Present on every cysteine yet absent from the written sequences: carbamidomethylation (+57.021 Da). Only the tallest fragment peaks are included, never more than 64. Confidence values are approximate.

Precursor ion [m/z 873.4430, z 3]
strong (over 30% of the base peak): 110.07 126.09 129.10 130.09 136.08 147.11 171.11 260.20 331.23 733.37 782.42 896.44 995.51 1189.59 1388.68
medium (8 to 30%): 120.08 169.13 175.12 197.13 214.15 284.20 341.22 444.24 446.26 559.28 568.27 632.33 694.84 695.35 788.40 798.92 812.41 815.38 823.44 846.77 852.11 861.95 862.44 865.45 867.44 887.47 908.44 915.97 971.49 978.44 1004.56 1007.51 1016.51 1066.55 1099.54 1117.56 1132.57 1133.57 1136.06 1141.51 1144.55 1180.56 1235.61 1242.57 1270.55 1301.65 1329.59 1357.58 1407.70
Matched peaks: 147.11 is y1 +K, 260.20 is y2 +L, 331.23 is y3 +A, 446.26 is y4 +D, 632.33 is y6 +GE, 733.37 is y7 +T, 896.44 is y8 +Y, 995.51 is y9 +V, 1132.57 is y10 +H, 1189.59 is y11 +G, 1388.68 is y13 +AQ, 694.84 is y13++, 915.97 is y17++, 171.11 is b1 +(+42.01)-K, 284.20 is b2 +L, 788.40 is b6, 887.47 is b7 +V, 444.24 is b7++, 1016.51 is b8 +E, 1117.56 is b9 +T, 559.28 is b9++, 812.41 is b14++, 861.95 is b15++ +V, 1144.55 is b20++, 129.10 is y1-H2O, 130.09 is y1-NH3, 971.49 is y18-NH3++, 1099.54 is b9-H2O, 852.11 is p-CH4SO+++, 867.44 is p-H2O+++, 110.07 is immonium H, 136.08 is immonium Y, 695.35 is y13++ M+1, 862.44 is b15++ M+1, 1133.57 is y10 M+1
Candidate peptides:
#1 (+42.01)-KLTM(+15.99)QQVETIAQGHVYTGEDALK - 90%
Monoisotopic mass: 2617.3058 Da; Matched intensity: 66%; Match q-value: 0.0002; Precursor neutral mass: 2617.307 Da; Residues whose order the peaks leave open: T3-Q6, A11-Q12, G18-E19

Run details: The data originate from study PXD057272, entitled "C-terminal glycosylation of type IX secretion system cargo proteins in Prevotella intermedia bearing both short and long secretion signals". Source species: Prevotella intermedia ATCC 25611 = DSM 20706. Sample conditions: strain: ATCC 25611; medium: brain-heart infusion and tryptic soy broth with hemin, vitamin K and cysteine; time: 24 h growth. Protein digestion was performed with trypsin. MS/MS acquired on Orbitrap Fusion Lumos.